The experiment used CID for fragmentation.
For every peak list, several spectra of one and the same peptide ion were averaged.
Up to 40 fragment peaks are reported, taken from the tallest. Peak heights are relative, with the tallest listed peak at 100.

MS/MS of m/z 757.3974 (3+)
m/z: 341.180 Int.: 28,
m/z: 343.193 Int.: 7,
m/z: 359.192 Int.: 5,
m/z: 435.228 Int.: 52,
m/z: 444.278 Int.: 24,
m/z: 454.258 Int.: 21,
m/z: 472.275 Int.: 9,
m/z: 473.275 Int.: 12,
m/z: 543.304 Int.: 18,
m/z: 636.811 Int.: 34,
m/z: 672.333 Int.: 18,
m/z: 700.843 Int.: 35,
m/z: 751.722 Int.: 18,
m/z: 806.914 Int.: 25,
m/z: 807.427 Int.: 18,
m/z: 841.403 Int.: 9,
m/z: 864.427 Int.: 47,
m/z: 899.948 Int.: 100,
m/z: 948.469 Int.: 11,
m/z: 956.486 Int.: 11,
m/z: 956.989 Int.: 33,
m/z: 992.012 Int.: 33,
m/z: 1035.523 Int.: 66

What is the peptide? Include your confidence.
SLSALADVIGALSSDGQHIPYR
Conf.: very high

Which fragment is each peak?
435.228	y3
343.193	y5^2+
636.811	y11^2+
672.333	y12^2+
700.843	y13^2+
806.914	y15^2+
864.427	y16^2+
899.948	y17^2+
956.486	y18^2+
992.012	y19^2+
1035.523	y20^2+
359.192	b4
472.275	b5
543.304	b6
341.180	b4-H2O
454.258	b5-H2O
444.278	a5
751.722	parent-NH3^3+
807.427	y15^2+ iso1

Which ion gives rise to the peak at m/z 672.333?
The peak at m/z 672.333 comes from y12^2+, that is, the last 12 residues (ALSSDGQHIPYR), charge 2+.